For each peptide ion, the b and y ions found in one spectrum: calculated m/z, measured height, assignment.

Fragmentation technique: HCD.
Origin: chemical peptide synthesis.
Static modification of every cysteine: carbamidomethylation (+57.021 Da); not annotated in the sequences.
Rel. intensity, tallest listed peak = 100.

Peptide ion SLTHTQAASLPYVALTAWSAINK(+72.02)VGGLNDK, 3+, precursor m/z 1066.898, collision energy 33
147.113 = 23 "y1"
262.140 = 13 "y2"
376.183 = 35 "y3"
546.288 = 28 "y5"
554.293 = 32 "b11^2"
603.310 = 100 "y6"
635.825 = 20 "b12^2"
668.336 = 20 "b6"
685.359 = 25 "b13^2"
702.378 = 53 "y7"
720.878 = 24 "b14^2"
739.373 = 16 "b7"
810.410 = 28 "b8"
897.442 = 16 "b9"
902.494 = 25 "y8"
1010.527 = 76 "b10"
1016.537 = 42 "y9"
1129.621 = 32 "y10"
1200.658 = 22 "y11"
1270.643 = 29 "b12"
1287.690 = 41 "y12"
1369.711 = 15 "b13"
1440.748 = 13 "b14"
1473.770 = 20 "y13"

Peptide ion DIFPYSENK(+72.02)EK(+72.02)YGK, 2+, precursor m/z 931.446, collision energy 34
147.113 = 18 "y1"
204.134 = 51 "y2"
229.118 = 94 "b2"
367.198 = 57 "y3"
567.314 = 50 "y4"
696.356 = 29 "y5"
743.857 = 33 "y11^2"
896.472 = 28 "y6"
1010.515 = 33 "y7"
1139.558 = 23 "y8"
1226.590 = 100 "y9"
1389.653 = 56 "y10"
1486.706 = 47 "y11"

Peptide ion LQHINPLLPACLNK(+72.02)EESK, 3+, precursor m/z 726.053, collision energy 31
147.113 = 47 "y1"
234.145 = 60 "y2"
242.150 = 10 "b2"
303.672 = 30 "b5^2"
352.198 = 100 "b6^2"
379.209 = 35 "b3"
403.698 = 4 "y6^2"
408.740 = 46 "b7^2"
465.282 = 12 "b8^2"
492.230 = 20 "y4"
492.293 = 15 "b4"
606.336 = 76 "b5"
692.346 = 12 "y5"
703.389 = 13 "b6"
806.389 = 39 "y6"
816.473 = 88 "b7"
919.473 = 46 "y7"
929.557 = 79 "b8"
1097.647 = 1 "b10"
1247.594 = 7 "y10"

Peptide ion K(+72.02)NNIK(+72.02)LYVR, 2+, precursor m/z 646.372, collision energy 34
175.119 = 29 "y1"
274.187 = 16 "y2"
315.166 = 46 "b2"
428.250 = 5 "b6^2"
429.209 = 35 "b3"
432.271 = 1 "y6^2"
437.251 = 36 "y3"
542.293 = 17 "b4"
550.335 = 45 "y4"
559.316 = 1 "b8^2"
742.409 = 3 "b5"
750.451 = 100 "y5"
855.493 = 1 "b6"
863.535 = 43 "y6"
977.578 = 90 "y7"
1091.621 = 60 "y8"